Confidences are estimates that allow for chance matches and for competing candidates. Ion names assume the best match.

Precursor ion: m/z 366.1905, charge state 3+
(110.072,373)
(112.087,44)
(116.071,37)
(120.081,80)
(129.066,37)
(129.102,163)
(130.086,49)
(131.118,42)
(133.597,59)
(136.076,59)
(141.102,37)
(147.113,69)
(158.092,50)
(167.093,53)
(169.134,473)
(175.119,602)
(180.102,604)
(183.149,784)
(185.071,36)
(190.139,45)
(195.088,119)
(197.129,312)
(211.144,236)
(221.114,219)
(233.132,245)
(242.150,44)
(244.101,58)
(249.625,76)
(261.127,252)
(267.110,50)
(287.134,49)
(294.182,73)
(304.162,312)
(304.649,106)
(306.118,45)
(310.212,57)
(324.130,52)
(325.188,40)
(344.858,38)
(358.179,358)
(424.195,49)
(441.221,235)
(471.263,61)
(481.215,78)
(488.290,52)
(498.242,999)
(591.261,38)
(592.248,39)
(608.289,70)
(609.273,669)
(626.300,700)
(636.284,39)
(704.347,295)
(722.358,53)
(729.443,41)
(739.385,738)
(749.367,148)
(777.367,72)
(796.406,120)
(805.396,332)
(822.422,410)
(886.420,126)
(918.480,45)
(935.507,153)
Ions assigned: 175.12: y1, 304.16: y2, 441.22: y3, 221.11: y3^2, 498.24: y4, 249.63: y4^2, 626.30: y5, 739.39: y6, 886.42: y7, 211.14: b2, 358.18: b3, 471.26: b4, 158.09: y1-NH3, 287.13: y2-NH3, 424.20: y3-NH3, 481.22: y4-NH3, 608.29: y5-H2O, 609.27: y5-NH3, 304.65: y5-H2O^2, 722.36: y6-NH3, 822.42: y7-CH4SO, 935.51: y8-CH4SO, 294.18: b3-CH4SO, 183.15: a2, 344.86: precursor-CH4SO^3, 167.09: internal GH-CO, 195.09: internal GH, 233.13: internal LM(+15.99)-CO, 242.15: internal LQ, 261.13: internal LM(+15.99), 267.11: internal HE, 306.12: internal GHE-H2O, 324.13: internal GHE, 110.07: H immonium, 112.09: R-NH3 immonium
Proposed peptides:
#1 PLM(+15.99)LQGHER (99%)
Elemental formula: C46H77N15O14S
Calculated mass: 1095.5495 Da
Mass error: +0.1 ppm
Intensity explained: 71%
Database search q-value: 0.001
Measured neutral mass: 1095.550 Da
Order not fixed by the main ion series: P1-L2

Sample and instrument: Organisms in this study: Spodoptera frugiperda and Trichoplusia ni. Sample conditions: strain: Sf21; material: cells; extract: tryptic peptides, high pH reversed-phase prefractionated; method: MaxQuant Andromeda peak list, HCD FTMS. Digestion enzyme: trypsin. The software merged each recognised isotope cluster into one peak at charge 1.